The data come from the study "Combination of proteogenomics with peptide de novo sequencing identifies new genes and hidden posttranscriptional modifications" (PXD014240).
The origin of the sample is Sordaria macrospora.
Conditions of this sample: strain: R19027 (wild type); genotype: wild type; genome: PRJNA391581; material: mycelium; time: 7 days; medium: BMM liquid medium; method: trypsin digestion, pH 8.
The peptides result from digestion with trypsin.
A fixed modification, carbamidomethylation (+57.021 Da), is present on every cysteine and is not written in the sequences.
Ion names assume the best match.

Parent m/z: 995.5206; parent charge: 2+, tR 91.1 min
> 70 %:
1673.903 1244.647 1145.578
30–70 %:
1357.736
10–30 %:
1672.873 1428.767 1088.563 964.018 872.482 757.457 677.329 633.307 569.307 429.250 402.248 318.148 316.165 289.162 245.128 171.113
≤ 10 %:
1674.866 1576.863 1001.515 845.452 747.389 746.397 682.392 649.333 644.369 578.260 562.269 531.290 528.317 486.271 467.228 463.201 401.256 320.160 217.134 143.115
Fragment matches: 143.115 is a2, 171.113 is b2, 217.134 is int PF-CO, 245.128 is int PF, 289.162 is y3, 316.165 is int PFA, 318.148 is b3, 402.248 is y4, 429.250 is int PFAI, 463.201 is int M(+15.99)PFA, 528.317 is int PFAIV, 531.290 is y5, 562.269 is b5, 569.307 is b6-CH4SO, 633.307 is b6, 644.369 is y6, 682.392 is b7-CH4SO, 746.397 is b7, 757.457 is y7, 845.452 is b8, 872.482 is y8, 1088.563 is y10, 1145.578 is y11, 1244.647 is y12, 1357.736 is y13, 1428.767 is y14
Candidate sequences: {"GLM(+15.99)PFAIVGSEDIIEIGGR": "confident, 99%"}
Error: +1.3 ppm
Cleavages seen: 13 of 18
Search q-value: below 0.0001
Protein: Septin-type G domain-containing protein (SMACR_06002, A0A8S8ZEW2)
Measured neutral mass: 1989.027 Da